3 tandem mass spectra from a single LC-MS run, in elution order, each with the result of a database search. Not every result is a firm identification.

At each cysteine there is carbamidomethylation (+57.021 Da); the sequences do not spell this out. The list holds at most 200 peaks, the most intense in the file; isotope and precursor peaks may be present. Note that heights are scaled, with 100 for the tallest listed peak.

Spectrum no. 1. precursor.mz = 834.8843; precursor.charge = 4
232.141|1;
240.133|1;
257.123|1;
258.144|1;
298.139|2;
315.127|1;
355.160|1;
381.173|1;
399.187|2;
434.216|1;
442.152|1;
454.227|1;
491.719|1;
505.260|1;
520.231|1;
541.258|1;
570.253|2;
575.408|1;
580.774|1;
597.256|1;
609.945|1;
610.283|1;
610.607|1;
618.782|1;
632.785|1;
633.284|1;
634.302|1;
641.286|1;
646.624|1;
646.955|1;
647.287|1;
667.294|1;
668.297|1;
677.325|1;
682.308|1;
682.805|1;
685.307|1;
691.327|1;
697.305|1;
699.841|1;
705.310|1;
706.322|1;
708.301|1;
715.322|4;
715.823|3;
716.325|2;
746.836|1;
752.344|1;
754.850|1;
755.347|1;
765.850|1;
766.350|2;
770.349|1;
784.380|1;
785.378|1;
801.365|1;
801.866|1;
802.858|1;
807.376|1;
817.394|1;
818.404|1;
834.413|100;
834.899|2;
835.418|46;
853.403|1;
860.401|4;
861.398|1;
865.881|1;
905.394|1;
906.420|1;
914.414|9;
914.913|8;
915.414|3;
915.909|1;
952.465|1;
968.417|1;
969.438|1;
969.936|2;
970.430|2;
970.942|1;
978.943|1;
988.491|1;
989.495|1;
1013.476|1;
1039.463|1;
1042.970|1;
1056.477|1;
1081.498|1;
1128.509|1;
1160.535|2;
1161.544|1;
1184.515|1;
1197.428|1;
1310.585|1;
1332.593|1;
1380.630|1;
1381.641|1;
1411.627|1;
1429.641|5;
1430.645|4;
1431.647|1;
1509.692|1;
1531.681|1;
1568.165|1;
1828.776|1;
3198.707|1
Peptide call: VPQESKDPAEGNGAQ[Deamidated]PEATPGDGDKPEETQEK
Match probability: 0.50
Alternative assignments: VPQESKDPAEGN[Deamidated]GAQPEATPGDGDKPEETQEK, 0.30; VPQESKDPAEGNGAQPEATPGDGDKPEETQEK picked at isotope +1, 0.15
Annotation for the first candidate:
- y17++, 914.414
- y17++ M+1, 914.913
- y13+, 1429.641
- y13++, 715.322
- y7+, 860.401
- y13+ M+1, 1430.645
- y13++ M+1, 715.823
- y17++ M+2, 915.414
- y18-H2O++, 969.936
- int. PAE, 298.139
- int. PEAT, 399.187
- y18-H2O++ M+1, 970.430
- y13++ M+2, 716.325
- y10+, 1160.535
- int. PGDGDK, 570.253
- y14++ M+1, 766.350
- y17++ M+3, 915.909
- int. PQE, 355.160
- b15++, 755.347
- y15++ M+1, 801.866
- y13+ M+2, 1431.647
- y8+, 988.491
- b7+, 784.380
- y7+ M+1, 861.398
- y13-H2O++, 706.322
- b9+, 952.465
- y14++, 765.850
- b14+, 1380.630
- y15++, 801.365
- b14+ M+1, 1381.641
- y10+ M+1, 1161.544
- y10++, 580.774
- b15-NH3++, 746.836
- b14-NH3++, 682.308
- int. PGDGD, 442.152
- y17-H2O++, 905.394
- b4+, 454.227
- y17+++, 609.945
- y4+, 505.260
- y22++, 1128.509
- y5+, 634.302
- b15+, 1509.692
- y13-H2O+, 1411.627
- y23-NH3++, 1184.515
- b7+ M+1, 785.378
- y12+, 1332.593
- b5+, 541.258
- y20++, 1042.970
- y17+++ M+1, 610.283
- y2-H2O+, 258.144
- b14-NH3++ M+1, 682.805
- y16++, 865.881
- y8+ M+1, 989.495
- b10+, 1081.498
- y18++, 978.943

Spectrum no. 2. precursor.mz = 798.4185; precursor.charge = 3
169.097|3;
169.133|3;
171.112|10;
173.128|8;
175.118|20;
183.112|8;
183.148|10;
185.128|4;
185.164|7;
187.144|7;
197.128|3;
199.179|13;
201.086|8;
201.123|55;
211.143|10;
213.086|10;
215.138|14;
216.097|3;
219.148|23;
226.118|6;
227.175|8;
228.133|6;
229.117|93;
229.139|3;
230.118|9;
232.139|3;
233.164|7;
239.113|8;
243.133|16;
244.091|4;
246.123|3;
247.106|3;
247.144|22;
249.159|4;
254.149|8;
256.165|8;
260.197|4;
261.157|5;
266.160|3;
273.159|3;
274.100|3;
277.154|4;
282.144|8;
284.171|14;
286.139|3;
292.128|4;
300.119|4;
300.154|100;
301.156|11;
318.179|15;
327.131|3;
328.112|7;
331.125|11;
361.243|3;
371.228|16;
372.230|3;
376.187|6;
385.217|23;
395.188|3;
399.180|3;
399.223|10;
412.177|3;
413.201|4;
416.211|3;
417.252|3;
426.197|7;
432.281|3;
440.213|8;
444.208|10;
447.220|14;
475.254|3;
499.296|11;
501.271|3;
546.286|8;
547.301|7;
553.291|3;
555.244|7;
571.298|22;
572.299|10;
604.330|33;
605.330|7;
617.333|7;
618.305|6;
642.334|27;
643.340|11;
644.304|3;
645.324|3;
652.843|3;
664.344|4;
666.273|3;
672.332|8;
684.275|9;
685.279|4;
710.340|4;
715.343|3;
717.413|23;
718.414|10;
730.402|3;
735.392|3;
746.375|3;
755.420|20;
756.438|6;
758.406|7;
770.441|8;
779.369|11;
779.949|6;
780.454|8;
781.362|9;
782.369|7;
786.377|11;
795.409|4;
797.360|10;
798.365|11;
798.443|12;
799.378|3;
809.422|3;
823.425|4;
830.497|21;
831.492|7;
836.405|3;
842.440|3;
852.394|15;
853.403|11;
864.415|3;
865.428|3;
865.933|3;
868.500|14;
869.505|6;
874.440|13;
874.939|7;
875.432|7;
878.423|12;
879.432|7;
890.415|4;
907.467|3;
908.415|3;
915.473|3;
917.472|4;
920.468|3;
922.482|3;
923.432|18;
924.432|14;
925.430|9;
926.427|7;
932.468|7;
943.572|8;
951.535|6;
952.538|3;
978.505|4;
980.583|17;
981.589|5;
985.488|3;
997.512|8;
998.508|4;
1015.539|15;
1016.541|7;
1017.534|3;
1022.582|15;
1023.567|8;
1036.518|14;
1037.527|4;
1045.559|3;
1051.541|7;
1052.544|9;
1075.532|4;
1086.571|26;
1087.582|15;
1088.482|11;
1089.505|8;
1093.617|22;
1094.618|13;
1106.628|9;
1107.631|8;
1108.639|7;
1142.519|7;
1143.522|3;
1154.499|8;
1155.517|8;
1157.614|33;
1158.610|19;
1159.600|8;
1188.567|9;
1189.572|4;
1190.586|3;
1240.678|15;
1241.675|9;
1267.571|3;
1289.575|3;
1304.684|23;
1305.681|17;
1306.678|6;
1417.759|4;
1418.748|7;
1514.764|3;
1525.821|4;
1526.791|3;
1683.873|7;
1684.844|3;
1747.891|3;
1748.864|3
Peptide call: VEAVFVGTGDLFAAM[Oxidation]LLAWTHK picked at isotope +1
Match probability: 0.99
Alternative assignments: none
Annotation:
- b3+, 300.154
- b2+, 229.117
- a2+, 201.123
- y10+, 1157.614
- y5+, 642.334
- y9+, 1086.571
- y3+, 385.217
- y11+, 1304.684
- y4+, 571.298
- y10-CH4SO+, 1093.617
- y6+, 755.420
- y10+ M+1, 1158.610
- y11+ M+1, 1305.681
- a4+, 371.228
- y9-CH4SO+, 1022.582
- y8+, 1015.539
- int. AVF, 318.179
- y9+ M+1, 1087.582
- y11-CH4SO+, 1240.678
- y7+, 868.500
- y2+, 284.171
- int. EAVF, 447.220
- y10-CH4SO+ M+1, 1094.618
- y16++, 874.440
- b3+ M+1, 301.156
- y5+ M+1, 643.340
- int. GTGD, 331.125
- b4+, 399.223
- y4+ M+1, 572.299
- y11-CH4SO+ M+1, 1241.675
- b2+ M+1, 230.118
- b3-H2O+, 282.144
- b5+, 546.286
- y18++, 997.512
- y16++ M+1, 874.939
- y8+ M+1, 1016.541
- y16-CH4SO+, 1683.873
- y16++ M+2, 875.432
- y8-CH4SO+, 951.535
- y7+ M+1, 869.505
- y11+ M+2, 1306.678
- int. DLF, 376.187
- y14-CH4SO+, 1525.821
- y12+, 1417.759
- y14++, 795.409
- int. TGD, 274.100
- y8-CH4SO+ M+1, 952.538
- int. GTG, 216.097
- a4+ M+1, 372.230
- y17-NH3++, 915.473
- b9-H2O+, 842.440
- y13-H2O+, 1514.764
- int. AVFV, 417.252
- y4-H2O+, 553.291
- int. GDL, 286.139
- y11++, 652.843
- y2-H2O+, 266.160
- y16+, 1747.891

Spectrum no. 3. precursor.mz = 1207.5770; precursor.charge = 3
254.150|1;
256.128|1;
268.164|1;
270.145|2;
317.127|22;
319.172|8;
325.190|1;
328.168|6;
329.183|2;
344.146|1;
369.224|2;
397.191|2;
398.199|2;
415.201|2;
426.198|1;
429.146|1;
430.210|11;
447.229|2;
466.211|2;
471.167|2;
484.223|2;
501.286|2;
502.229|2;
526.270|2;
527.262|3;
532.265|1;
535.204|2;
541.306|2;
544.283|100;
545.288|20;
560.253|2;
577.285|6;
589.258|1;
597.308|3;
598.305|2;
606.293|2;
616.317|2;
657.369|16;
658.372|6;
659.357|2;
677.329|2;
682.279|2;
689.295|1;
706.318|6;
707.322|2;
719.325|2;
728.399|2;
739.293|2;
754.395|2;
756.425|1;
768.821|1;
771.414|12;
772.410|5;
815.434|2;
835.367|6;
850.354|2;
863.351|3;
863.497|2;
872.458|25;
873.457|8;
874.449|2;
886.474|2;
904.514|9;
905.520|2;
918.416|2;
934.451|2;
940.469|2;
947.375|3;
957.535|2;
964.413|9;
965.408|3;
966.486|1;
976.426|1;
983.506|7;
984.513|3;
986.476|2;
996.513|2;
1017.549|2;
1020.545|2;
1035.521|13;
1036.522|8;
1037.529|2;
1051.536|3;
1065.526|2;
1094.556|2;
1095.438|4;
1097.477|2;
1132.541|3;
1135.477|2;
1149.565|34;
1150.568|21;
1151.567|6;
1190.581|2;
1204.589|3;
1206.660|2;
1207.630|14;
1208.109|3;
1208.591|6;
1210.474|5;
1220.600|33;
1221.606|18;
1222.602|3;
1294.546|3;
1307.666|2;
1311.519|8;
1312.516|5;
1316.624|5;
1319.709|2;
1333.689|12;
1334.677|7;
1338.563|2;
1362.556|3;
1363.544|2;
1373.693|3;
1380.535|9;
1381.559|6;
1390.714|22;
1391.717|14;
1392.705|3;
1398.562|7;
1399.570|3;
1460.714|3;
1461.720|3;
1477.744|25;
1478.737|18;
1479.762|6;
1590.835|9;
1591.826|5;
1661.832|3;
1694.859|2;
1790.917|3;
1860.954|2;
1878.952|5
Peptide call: NMALFEEEMDTSPM[Oxidation]VSSLLSGLANYTNLPQGSR picked at isotope +2
Match probability: 0.90
Alternative assignments: none
Annotation:
- y5+, 544.283
- y10+, 1149.565
- y11+, 1220.600
- y8+, 872.458
- y14+, 1477.744
- b3+, 317.127
- y13+, 1390.714
- y10+ M+1, 1150.568
- y5+ M+1, 545.288
- y14+ M+1, 1478.737
- y11+ M+1, 1221.606
- y6+, 657.369
- y13+ M+1, 1391.717
- y9+, 1035.521
- y7+, 771.414
- y12+, 1333.689
- b4+, 430.210
- y15+, 1590.835
- b12-H2O+, 1380.535
- b8+, 964.413
- y8+ M+1, 873.457
- y9+ M+1, 1036.522
- b11+, 1311.519
- y3+, 319.172
- b12+, 1398.562
- b5+, 577.285
- y6+ M+1, 658.372
- b7+, 835.367
- y10+ M+2, 1151.567
- b6+, 706.318
- y15+ M+1, 1591.826
- b10+, 1210.474
- b11+ M+1, 1312.516
- b9+, 1095.438
- y10-NH3+, 1132.541
- y14-NH3+, 1460.714
- y17+, 1790.917
- b12+ M+1, 1399.570
- y5-NH3+, 527.262
- y14-NH3+ M+1, 1461.720
- y11+ M+2, 1222.602
- y13-NH3+, 1373.693
- b8-NH3+, 947.375
- y4+, 447.229
- y18-NH3+, 1860.954
- b6+ M+1, 707.322
- b5-NH3+, 560.253
- y6++, 329.183
- y9+ M+2, 1037.529
- int. FEEE, 535.204
- y5-H2O+, 526.270
- y7-NH3+, 754.395
- b6-NH3+, 689.295
- int. NLP, 325.190

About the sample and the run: The biological material was derived from Mus musculus. Conditions of this sample: material: whole brain; genotype: wild type (Grb2 fl/fl control). The digestion used trypsin. The measurements used Q Exactive Plus as the mass spectrometer and HCD for fragmentation.